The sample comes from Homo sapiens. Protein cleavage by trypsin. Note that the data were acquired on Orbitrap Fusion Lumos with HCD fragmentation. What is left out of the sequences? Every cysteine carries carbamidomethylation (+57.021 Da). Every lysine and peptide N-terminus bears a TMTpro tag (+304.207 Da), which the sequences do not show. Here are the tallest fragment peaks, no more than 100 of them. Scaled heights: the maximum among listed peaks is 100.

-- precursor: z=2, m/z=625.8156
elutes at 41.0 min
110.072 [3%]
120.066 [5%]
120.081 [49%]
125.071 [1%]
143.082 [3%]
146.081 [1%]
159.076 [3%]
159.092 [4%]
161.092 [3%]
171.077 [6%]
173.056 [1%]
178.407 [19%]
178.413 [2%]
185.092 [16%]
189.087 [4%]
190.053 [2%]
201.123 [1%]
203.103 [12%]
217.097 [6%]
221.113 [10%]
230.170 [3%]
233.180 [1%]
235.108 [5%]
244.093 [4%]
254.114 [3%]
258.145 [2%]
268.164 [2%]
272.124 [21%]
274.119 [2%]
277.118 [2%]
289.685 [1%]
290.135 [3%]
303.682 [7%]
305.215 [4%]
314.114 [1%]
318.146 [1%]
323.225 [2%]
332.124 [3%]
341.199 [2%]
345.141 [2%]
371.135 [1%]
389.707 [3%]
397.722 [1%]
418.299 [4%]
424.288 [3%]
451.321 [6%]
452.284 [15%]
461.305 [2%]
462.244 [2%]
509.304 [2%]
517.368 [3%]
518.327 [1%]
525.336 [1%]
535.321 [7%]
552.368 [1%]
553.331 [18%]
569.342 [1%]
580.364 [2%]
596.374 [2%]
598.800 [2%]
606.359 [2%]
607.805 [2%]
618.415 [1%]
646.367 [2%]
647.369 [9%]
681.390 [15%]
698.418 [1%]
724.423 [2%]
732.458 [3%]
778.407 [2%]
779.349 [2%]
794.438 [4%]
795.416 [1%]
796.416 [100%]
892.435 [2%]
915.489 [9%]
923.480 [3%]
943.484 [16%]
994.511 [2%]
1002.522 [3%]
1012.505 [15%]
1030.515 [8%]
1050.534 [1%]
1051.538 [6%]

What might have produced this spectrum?
FTAGDFSTT (confidence 99%)

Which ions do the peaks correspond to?
120.066 is y1, 221.113 is y2, 452.284 is b1, 553.331 is b2, 681.390 is b4, 796.416 is b5, 943.484 is b6, 1030.515 is b7, 203.103 is y2-H2O, 290.135 is y3-H2O, 535.321 is b2-H2O, 606.359 is b3-H2O, 778.407 is b5-H2O, 1012.505 is b7-H2O, 424.288 is a1, 525.336 is a2, 596.374 is a3, 915.489 is a6, 1002.522 is a7, 161.092 is int. ST-CO, 171.077 is int. ST-H2O, 173.056 is int. GD, 189.087 is int. ST, 217.097 is int. FS-H2O, 235.108 is int. FS, 244.093 is int. AGD, 345.141 is int. TAGD, 120.081 is F immonium, 305.215 is cleaved tag

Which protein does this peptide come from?
V-type proton ATPase subunit D (ATP6V1D, Q9Y5K8), residues 74 to 82.

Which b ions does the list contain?
b1, b2, b4, b5, b6 and b7.